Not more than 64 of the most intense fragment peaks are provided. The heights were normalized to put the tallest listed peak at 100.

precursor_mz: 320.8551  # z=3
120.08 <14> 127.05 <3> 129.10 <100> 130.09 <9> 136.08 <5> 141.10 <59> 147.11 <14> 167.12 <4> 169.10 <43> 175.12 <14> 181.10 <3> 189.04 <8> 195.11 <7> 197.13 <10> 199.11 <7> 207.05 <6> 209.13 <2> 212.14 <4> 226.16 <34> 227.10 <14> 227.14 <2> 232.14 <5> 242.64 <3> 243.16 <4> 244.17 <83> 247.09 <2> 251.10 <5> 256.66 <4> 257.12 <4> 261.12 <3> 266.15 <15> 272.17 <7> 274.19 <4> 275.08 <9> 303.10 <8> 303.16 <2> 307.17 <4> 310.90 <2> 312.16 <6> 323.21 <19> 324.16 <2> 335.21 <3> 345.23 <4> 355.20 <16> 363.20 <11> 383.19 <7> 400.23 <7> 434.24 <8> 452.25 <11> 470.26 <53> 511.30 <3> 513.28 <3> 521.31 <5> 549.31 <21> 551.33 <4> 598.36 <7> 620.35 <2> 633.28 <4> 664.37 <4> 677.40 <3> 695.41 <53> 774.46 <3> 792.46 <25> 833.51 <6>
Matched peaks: y1-H2O 129.10 | y2 244.17 | a2 141.10 | y6 695.41 | y4 470.26 | b2 169.10 | y2-H2O 226.16 | y7 792.46 | internal PPKPE 549.31 | internal PPK 323.21 | y3-H2O 355.20 | b3 266.15 | y1 147.11 | internal PE 227.10 | y4-H2O 452.25 | b4 363.20 | y1-NH3 130.09 | internal PE-CO 199.11 | y5 598.36 | internal PP 195.11 | internal PP-CO 167.12 | a4 335.21 | y6-H2O 677.40 | y7-H2O 774.46 | y2-NH3 227.14 | internal PEP 324.16
Peptide candidates:
1) PAPPKPEPK (prob. 0.99)
PTMs: none | Chemical formula: C45H73N11O12 | Error: -0.6 ppm | Bonds covered: 6 of 8 | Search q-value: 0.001 | Precursor neutral mass: 959.543 Da | Residues whose order the peaks leave open: P1-A2, P6-E7

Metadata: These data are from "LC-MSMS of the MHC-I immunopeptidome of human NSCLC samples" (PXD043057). The sample analysed here came from Homo sapiens. Experimental condition: material: lung tumor tissue; clinical group: non-small cell lung carcinoma; extract: MHC class I immunoprecipitation (W6/32), eluted peptides. The workflow contained no protease digestion step. Note that the instrument was orbitrap.